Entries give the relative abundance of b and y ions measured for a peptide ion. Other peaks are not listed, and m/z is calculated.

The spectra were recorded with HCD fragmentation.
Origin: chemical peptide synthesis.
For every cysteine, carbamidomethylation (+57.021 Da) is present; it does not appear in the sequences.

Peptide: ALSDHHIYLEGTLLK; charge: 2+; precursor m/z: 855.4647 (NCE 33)
147.113 [75%] (y1)
185.128 [22%] (b2)
260.197 [81%] (y2)
272.160 [18%] (b3)
373.281 [25%] (y3)
387.187 [5%] (b4)
387.698 [2%] (b7++)
469.230 [30%] (b8++)
474.329 [10%] (y4)
524.246 [56%] (b5)
525.772 [24%] (b9++)
531.350 [41%] (y5)
590.293 [39%] (b10++)
593.845 [20%] (y10++)
618.804 [37%] (b11++)
660.393 [24%] (y6)
661.305 [100%] (b6)
662.375 [27%] (y11++)
669.328 [26%] (b12++)
719.888 [3%] (y12++)
725.870 [5%] (b13++)
763.404 [14%] (y13++)
773.477 [19%] (y7)
774.389 [92%] (b7)
782.412 [4%] (b14++)
936.540 [69%] (y8)
937.453 [59%] (b8)
1049.624 [56%] (y9)
1050.537 [36%] (b9)
1179.579 [36%] (b10)
1186.683 [55%] (y10)
1236.601 [16%] (b11)
1323.742 [5%] (y11)
1337.648 [30%] (b12)
1450.733 [15%] (b13)
1525.801 [5%] (y13)
1563.817 [5%] (b14)

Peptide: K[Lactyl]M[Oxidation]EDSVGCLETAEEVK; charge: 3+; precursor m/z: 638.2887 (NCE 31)
147.113 [99%] (y1)
239.104 [7%] (b3++)
246.181 [25%] (y2)
288.155 [30%] (y5++)
340.134 [7%] (b5++)
348.159 [14%] (b2)
375.224 [28%] (y3)
389.668 [14%] (b6++)
418.179 [3%] (b7++)
459.743 [4%] (y8++)
504.266 [23%] (y4)
568.269 [5%] (y10++)
575.304 [43%] (y5)
592.228 [31%] (b4)
676.351 [87%] (y6)
679.260 [41%] (b5)
718.832 [2%] (y13++)
778.329 [38%] (b6)
805.394 [100%] (y7)
835.350 [15%] (b7)
918.478 [50%] (y8)
1135.530 [7%] (y10)

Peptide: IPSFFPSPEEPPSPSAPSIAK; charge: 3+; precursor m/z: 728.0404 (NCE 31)
147.113 [100%] (y1)
211.144 [3%] (b2)
218.150 [10%] (y2)
258.163 [1%] (y5++)
298.176 [2%] (b3)
331.234 [1%] (y3)
385.724 [16%] (y8++)
418.266 [1%] (y4)
429.240 [6%] (y9++)
445.245 [6%] (b4)
477.766 [8%] (y10++)
515.319 [13%] (y5)
526.293 [55%] (y11++)
586.356 [1%] (y6)
592.313 [10%] (b5)
655.335 [2%] (y13++)
673.388 [3%] (y7)
689.366 [11%] (b6)
747.378 [3%] (y15++)
770.441 [16%] (y8)
776.398 [8%] (b7)
795.904 [1%] (y16++)
857.473 [7%] (y9)
873.451 [4%] (b8)
954.525 [14%] (y10)
1002.493 [4%] (b9)
1051.578 [8%] (y11)
1180.621 [6%] (y12)

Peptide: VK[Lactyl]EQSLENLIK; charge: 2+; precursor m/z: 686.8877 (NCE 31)
147.113 [39%] (y1)
260.197 [16%] (y2)
300.192 [88%] (b2)
373.281 [9%] (y3)
379.208 [1%] (b6++)
429.234 [35%] (b3)
487.324 [16%] (y4)
500.751 [3%] (b8++)
557.293 [18%] (b4)
616.366 [17%] (y5)
637.354 [15%] (y10++)
729.451 [10%] (y6)
816.483 [30%] (y7)
944.541 [33%] (y8)
1000.495 [1%] (b8)
1073.584 [100%] (y9)
1113.579 [3%] (b9)
1273.700 [5%] (y10)

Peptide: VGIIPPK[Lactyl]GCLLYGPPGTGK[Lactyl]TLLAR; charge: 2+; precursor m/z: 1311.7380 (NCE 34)
157.097 [3%] (b2)
175.119 [15%] (y1)
246.156 [5%] (y2)
270.181 [47%] (b3)
359.240 [7%] (y3)
383.265 [2%] (b4)
472.324 [3%] (y4)
480.318 [2%] (b5)
573.372 [4%] (y5)
777.487 [3%] (b7)
830.509 [8%] (y7)
931.557 [3%] (y8)
988.579 [4%] (y9)
994.539 [2%] (b9)
1085.631 [14%] (y10)
1182.684 [69%] (y11)
1239.706 [100%] (y12)
1402.769 [60%] (y13)
1515.853 [25%] (y14)
1628.937 [10%] (y15)
1845.989 [5%] (y17)

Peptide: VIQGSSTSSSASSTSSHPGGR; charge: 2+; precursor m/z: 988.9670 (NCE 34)
213.160 [8%] (b2)
386.215 [100%] (y4)
523.274 [13%] (y5)
610.306 [12%] (y6)
885.417 [23%] (y9)
972.449 [30%] (y10)
1043.486 [17%] (y11)
1130.518 [20%] (y12)
1217.551 [29%] (y13)
1304.583 [23%] (y14)
1405.630 [16%] (y15)
1492.662 [19%] (y16)
1579.694 [11%] (y17)
1636.716 [30%] (y18)

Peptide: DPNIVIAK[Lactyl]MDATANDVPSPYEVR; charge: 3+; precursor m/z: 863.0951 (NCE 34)
175.119 [8%] (y1)
213.087 [3%] (b2)
274.187 [8%] (y2)
327.130 [14%] (b3)
332.177 [5%] (y5++)
403.230 [2%] (y3)
424.219 [5%] (y7++)
440.214 [17%] (b4)
539.282 [20%] (b5)
566.293 [1%] (y4)
652.366 [12%] (b6)
663.346 [13%] (y5)
723.404 [10%] (b7)
750.378 [7%] (y6)
847.431 [100%] (y7)
923.520 [9%] (b8)
946.499 [13%] (y8)
1054.560 [4%] (b9)
1061.526 [6%] (y9)
1169.587 [2%] (b10)
1175.569 [11%] (y10)
1246.606 [5%] (y11)
1341.672 [1%] (b12)
1347.654 [3%] (y12)

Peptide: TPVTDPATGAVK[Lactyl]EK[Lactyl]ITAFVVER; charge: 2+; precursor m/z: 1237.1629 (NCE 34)
175.119 [65%] (y1)
199.108 [76%] (b2)
298.176 [93%] (b3)
304.162 [15%] (y2)
399.224 [27%] (b4)
403.230 [33%] (y3)
502.298 [28%] (y4)
514.251 [86%] (b5)
649.367 [32%] (y5)
682.341 [15%] (b7)
720.404 [30%] (y6)
783.388 [4%] (b8)
821.452 [74%] (y7)
911.447 [9%] (b10)
934.536 [48%] (y8)
1010.515 [9%] (b11)
1134.652 [63%] (y9)
1263.694 [68%] (y10)
1463.810 [100%] (y11)
1562.879 [58%] (y12)
1633.916 [28%] (y13)
1690.937 [78%] (y14)
1791.985 [40%] (y15)
1863.022 [15%] (y16)
1960.075 [93%] (y17)

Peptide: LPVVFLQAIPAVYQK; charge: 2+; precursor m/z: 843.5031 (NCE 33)
147.113 [12%] (y1)
211.144 [36%] (b2)
275.171 [8%] (y2)
310.213 [33%] (b3)
409.281 [21%] (b4)
438.235 [28%] (y3)
537.303 [11%] (y4)
556.349 [23%] (b5)
608.340 [4%] (y5)
669.433 [4%] (b6)
705.393 [100%] (y6)
797.492 [5%] (b7)
818.477 [15%] (y7)
868.529 [13%] (b8)
889.514 [15%] (y8)
981.613 [6%] (b9)
1017.573 [12%] (y9)
1130.657 [17%] (y10)
1277.725 [16%] (y11)
1376.794 [12%] (y12)
1475.862 [3%] (y13)

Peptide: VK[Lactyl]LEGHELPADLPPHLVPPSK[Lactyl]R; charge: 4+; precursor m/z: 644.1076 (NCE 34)
175.119 [22%] (y1)
280.164 [2%] (y4++)
300.192 [23%] (b2)
328.690 [11%] (y5++)
368.703 [20%] (b6++)
413.276 [3%] (b3)
433.224 [41%] (b7++)
489.766 [4%] (b8++)
503.296 [7%] (y8++)
551.822 [4%] (y9++)
559.320 [8%] (y4)
599.340 [3%] (b5)
600.348 [48%] (y10++)
631.325 [14%] (b11++)
656.373 [100%] (y5)
656.890 [6%] (y11++)
687.867 [2%] (b12++)
714.404 [2%] (y12++)
736.393 [9%] (b13++)
736.399 [9%] (b6)
749.922 [3%] (y13++)
755.441 [27%] (y6)
758.746 [3%] (y20+++)
798.449 [23%] (y14++)
825.452 [2%] (y21+++)
853.449 [2%] (b15++)
854.991 [3%] (y15++)
865.441 [13%] (b7)
868.525 [22%] (y7)
919.512 [2%] (y16++)
978.525 [14%] (b8)
1005.584 [8%] (y8)
1102.637 [25%] (y9)
1199.690 [17%] (y10)
1261.642 [4%] (b11)
1374.726 [3%] (b12)

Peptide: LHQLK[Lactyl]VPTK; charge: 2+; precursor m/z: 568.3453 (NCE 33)
147.113 [15%] (y1)
248.160 [11%] (y2)
251.150 [100%] (b2)
345.213 [77%] (y3)
346.708 [3%] (b5++)
379.209 [29%] (b3)
443.274 [2%] (y7++)
444.282 [13%] (y4)
492.293 [6%] (b4)
511.803 [56%] (y8++)
644.398 [11%] (y5)
692.409 [13%] (b5)
757.482 [31%] (y6)
791.477 [17%] (b6)
885.540 [52%] (y7)
1022.599 [2%] (y8)

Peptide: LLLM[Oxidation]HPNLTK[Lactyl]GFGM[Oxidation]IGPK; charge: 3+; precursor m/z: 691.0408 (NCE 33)
147.113 [15%] (y1)
227.175 [18%] (b2)
244.166 [18%] (y2)
301.187 [17%] (y3)
414.271 [4%] (y4)
511.771 [17%] (y9++)
618.328 [11%] (y6)
624.354 [9%] (b5)
765.396 [10%] (y7)
822.418 [32%] (y8)
835.449 [10%] (b7)
948.534 [6%] (b8)
1022.534 [100%] (y9)
1123.582 [5%] (y10)
1447.761 [8%] (y13)

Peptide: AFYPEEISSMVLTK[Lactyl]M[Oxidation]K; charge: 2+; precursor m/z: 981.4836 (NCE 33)
147.113 [100%] (y1)
219.113 [74%] (b2)
294.148 [22%] (y2)
382.176 [13%] (b3)
494.264 [18%] (y3)
513.272 [20%] (y8++)
595.312 [34%] (y4)
708.396 [61%] (y5)
938.505 [31%] (y7)
1025.537 [37%] (y8)
1112.569 [90%] (y9)
1225.653 [25%] (y10)
1354.696 [25%] (y11)
1483.738 [39%] (y12)
1580.791 [35%] (y13)